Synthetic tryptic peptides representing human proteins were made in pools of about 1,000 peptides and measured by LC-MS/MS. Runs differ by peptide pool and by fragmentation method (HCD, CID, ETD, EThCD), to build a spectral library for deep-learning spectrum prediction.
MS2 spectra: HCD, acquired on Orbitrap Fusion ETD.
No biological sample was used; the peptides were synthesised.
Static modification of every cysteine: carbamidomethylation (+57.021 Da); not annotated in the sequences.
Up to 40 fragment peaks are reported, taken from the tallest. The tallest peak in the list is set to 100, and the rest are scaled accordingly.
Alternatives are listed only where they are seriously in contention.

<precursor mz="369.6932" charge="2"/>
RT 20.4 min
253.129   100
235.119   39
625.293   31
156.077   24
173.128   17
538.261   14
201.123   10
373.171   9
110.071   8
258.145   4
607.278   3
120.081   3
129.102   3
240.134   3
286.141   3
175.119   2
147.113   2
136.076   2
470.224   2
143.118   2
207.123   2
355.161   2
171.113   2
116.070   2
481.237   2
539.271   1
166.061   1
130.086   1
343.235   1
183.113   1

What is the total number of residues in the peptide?
Residues: 7.

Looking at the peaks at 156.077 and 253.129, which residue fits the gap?
The interval measures 97.052 and matches proline (P), residue mass 97.053.

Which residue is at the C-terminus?
H = histidine.

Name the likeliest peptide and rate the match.
  ISGLDPH [confident, 98%]

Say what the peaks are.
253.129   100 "y2"
235.119   39 "y2-H2O"
625.293   31 "y6"
156.077   24 "y1"
173.128   17 "a2"
538.261   14 "y5"
201.123   10 "b2"
373.171   9 "internal-SGLD"
110.071   8 "immonium H"
258.145   4 "b3"
607.278   3 "y6-H2O"
120.081   3 "?"
129.102   3 "?"
240.134   3 "b3-H2O"
286.141   3 "internal-GLD"
175.119   2 "?"
147.113   2 "?"
136.076   2 "?"
470.224   2 "?"
143.118   2 "internal-GL-CO"
207.123   2 "?"
355.161   2 "?"
171.113   2 "internal-GL"
116.070   2 "?"
481.237   2 "y4"
539.271   1 "y5 iso1"
166.061   1 "?"
130.086   1 "?"
343.235   1 "?"
183.113   1 "b2-H2O"

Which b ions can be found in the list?
b2 and b3.

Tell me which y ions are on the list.
y1, y2, y4, y5 and y6.

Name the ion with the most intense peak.
m/z: 253.129 | Ion: y2 | Description: the last 2 residues (PH), charge 1+